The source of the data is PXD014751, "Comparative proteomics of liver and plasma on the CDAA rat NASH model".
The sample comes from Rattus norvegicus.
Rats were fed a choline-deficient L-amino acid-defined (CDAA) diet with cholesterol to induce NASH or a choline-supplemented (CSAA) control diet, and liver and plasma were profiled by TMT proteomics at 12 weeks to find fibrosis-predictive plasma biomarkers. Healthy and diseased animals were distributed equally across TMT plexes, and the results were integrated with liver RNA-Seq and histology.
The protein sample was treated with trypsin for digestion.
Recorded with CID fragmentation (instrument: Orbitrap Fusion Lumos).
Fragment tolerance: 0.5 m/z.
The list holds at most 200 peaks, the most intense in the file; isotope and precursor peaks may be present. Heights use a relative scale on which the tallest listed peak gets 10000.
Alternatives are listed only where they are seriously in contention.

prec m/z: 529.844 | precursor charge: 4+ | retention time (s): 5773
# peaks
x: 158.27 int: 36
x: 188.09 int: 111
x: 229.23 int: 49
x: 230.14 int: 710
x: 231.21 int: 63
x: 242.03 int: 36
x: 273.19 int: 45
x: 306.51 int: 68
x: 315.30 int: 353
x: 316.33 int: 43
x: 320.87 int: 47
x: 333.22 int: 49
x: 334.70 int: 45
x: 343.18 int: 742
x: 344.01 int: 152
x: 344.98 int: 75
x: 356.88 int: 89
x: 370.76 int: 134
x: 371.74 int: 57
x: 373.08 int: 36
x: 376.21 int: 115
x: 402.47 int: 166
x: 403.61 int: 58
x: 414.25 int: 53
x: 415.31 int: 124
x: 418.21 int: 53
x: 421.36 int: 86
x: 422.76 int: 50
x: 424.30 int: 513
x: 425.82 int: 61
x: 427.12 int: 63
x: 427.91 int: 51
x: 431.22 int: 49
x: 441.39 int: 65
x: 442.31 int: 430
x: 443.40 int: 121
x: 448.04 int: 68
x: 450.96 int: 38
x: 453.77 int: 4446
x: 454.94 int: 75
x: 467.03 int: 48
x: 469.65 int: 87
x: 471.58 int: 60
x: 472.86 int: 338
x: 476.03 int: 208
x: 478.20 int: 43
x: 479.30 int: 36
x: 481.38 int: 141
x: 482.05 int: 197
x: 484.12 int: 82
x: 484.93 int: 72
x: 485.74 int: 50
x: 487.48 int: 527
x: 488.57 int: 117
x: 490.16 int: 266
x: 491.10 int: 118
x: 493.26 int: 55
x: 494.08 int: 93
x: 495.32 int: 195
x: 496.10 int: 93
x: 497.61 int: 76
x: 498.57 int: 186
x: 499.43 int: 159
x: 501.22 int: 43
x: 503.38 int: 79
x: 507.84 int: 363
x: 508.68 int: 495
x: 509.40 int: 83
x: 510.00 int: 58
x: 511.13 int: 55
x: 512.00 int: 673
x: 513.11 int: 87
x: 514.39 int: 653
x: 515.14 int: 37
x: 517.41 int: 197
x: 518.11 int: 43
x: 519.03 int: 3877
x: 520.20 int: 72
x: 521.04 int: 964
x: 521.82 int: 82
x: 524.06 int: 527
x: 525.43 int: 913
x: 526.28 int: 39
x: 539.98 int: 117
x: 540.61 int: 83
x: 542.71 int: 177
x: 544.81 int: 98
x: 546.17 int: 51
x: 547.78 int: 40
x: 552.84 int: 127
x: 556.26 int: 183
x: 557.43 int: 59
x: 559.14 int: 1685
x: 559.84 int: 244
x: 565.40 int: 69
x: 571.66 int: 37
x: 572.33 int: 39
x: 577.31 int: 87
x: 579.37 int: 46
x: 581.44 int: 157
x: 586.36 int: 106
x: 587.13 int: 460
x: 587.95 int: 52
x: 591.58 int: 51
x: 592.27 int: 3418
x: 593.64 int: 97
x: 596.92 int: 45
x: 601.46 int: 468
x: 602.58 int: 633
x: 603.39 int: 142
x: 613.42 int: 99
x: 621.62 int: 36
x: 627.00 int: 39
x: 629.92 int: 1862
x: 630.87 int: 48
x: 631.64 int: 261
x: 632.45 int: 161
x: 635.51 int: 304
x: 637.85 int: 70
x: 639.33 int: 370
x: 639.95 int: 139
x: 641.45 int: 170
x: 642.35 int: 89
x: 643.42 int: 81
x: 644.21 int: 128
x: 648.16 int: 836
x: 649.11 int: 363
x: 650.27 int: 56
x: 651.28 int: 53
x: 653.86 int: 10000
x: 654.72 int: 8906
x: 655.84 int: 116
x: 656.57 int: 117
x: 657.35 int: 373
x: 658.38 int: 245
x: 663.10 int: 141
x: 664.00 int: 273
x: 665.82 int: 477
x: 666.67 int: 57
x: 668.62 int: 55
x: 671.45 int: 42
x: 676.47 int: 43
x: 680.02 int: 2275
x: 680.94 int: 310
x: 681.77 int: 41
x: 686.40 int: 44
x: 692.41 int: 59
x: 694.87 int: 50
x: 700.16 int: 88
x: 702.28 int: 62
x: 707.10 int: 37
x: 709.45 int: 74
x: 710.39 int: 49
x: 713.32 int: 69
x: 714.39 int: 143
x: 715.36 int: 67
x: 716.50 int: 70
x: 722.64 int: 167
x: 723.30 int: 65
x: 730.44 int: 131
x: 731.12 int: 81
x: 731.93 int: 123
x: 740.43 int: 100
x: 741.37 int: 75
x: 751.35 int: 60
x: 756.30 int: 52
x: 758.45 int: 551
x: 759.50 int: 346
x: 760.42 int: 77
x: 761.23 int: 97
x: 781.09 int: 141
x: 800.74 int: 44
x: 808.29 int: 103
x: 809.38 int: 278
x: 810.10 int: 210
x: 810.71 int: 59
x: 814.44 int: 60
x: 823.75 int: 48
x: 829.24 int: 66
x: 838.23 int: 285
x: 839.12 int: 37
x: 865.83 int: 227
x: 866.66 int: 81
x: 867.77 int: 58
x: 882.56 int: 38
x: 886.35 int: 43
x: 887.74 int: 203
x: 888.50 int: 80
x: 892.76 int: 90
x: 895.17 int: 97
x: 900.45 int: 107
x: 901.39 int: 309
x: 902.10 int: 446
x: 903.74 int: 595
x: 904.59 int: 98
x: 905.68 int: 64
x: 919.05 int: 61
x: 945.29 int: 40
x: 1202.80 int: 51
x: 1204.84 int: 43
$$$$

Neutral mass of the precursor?
M = (m/z − 1.00728) × 4 = 2115.347 Da.

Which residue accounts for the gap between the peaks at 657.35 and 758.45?
The spacing of 101.10 matches threonine (T), whose residue mass is 101.05.

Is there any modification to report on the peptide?
Yes. Reportable: a TMT 6/10/11-plex tag on the N-terminus, a TMT 6/10/11-plex tag on K9, a TMT 6/10/11-plex tag on K12 and a TMT 6/10/11-plex tag on K13.

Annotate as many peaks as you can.
631.64 -> y6(2+); 680.02 -> y7(2+) +P; 453.77 -> y7(3+); 521.04 -> y9(3+) +TT; 838.23 -> y11(2+) +GG; 559.14 -> y11(3+); 887.74 -> y12(2+) +V; 592.27 -> y12(3+); 343.18 -> b1 +(tmt)-L; 442.31 -> b2 +V; 657.35 -> b5 +GGT; 758.45 -> b6 +T; 635.51 -> b9(2+) +PGK(tmt); 664.00 -> b10(2+) +G; 639.33 -> b5-18; 315.30 -> a1; 525.43 -> precursor-18(4+); 443.40 -> b2 M+1; 759.50 -> b6 M+1

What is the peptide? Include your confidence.
(tmt)-LVGGTTPGK(tmt)GGK(tmt)K(tmt) 99%

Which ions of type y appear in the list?
y6, y7, y9, y11 and y12.

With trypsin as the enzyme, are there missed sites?
2 left uncut: after K9 and K12.